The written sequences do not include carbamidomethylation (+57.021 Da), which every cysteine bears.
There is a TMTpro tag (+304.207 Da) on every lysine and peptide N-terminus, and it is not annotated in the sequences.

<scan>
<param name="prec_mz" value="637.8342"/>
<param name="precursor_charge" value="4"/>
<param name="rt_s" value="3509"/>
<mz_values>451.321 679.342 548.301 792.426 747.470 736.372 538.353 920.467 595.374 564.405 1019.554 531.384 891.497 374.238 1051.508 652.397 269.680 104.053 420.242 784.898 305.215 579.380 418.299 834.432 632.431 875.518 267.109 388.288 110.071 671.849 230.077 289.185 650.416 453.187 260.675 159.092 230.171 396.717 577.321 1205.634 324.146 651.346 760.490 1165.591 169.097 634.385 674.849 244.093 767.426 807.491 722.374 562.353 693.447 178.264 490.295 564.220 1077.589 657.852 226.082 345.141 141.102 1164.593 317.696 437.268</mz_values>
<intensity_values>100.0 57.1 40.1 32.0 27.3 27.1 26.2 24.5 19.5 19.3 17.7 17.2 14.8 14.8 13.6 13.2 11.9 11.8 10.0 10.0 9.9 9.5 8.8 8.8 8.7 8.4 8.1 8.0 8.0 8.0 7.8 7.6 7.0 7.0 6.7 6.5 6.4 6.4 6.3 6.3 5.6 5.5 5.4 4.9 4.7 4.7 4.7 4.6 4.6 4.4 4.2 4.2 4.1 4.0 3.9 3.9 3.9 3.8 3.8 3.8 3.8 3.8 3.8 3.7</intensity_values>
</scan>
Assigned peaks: y1+ 451.321 | y2+ 538.353 | y2++ 269.680 | y3+ 595.374 | y4+ 652.397 | y5+ 767.426 | y8+ 1077.589 | b1+ 420.242 | b2+ 548.301 | b3+ 679.342 | b4+ 792.426 | b5+ 891.497 | b6+ 1019.554 | b7+ 1205.634 | b8++ 671.849 | b9++ 736.372 | b10++ 784.898 | b11++ 834.432 | y2-H2O++ 260.675 | y3-H2O++ 289.185 | y4-H2O+ 634.385 | y4-H2O++ 317.696 | a3+ 651.346 | int. ND 230.077 | int. HE 267.109 | int. WH 324.146 | int. WHE 453.187 | M immonium 104.053 | H immonium 110.071 | W immonium 159.092 | whole tag 305.215
ID: DQMLVQWHEPVNDGGSK (confidence 99%)
Monoisotopic mass: 2547.3037 Da
Precursor mass error: +1.6 ppm
Share of listed intensity explained: 66%
Bonds covered: 16 of 16
Order not shown by the fragments: none

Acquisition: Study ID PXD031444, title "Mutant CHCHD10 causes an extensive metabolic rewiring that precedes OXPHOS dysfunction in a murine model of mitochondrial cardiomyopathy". Sample source (organism): Mus musculus. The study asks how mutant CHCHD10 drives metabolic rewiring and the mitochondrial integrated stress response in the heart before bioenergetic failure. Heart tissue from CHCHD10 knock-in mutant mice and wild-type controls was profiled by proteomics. The proteins were cleaved with trypsin. The spectra come from Orbitrap Fusion Lumos, and fragmentation was by HCD.